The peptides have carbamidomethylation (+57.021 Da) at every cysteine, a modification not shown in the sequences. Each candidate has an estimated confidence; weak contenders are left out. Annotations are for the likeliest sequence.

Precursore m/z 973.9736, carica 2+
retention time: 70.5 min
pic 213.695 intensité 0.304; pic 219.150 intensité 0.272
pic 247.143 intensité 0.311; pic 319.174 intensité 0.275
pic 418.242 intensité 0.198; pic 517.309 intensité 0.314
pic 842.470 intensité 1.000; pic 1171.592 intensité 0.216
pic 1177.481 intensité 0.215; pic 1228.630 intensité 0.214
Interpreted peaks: y3 +SGR at 319.174 | y4 +V at 418.242 | y5 +V at 517.309 | y8 +PLD at 842.470 | b2 +VF at 247.143 | a2 at 219.150
Match: VFTENEGAEQPLDVVSGR (90%)
Error: -2.8 ppm
Order not shown by the fragments: V1-F2, T3-Q10, P11-D13, S16-R18

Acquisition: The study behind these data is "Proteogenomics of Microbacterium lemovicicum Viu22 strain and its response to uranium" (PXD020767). In terms of species, the sample is from Microbacterium sp. LEw-1055. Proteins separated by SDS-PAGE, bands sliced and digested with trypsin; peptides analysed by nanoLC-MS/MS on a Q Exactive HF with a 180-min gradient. Recorded for this sample: strain: Viu22. Digest: trypsin. Note that the instrument was Q Exactive HF.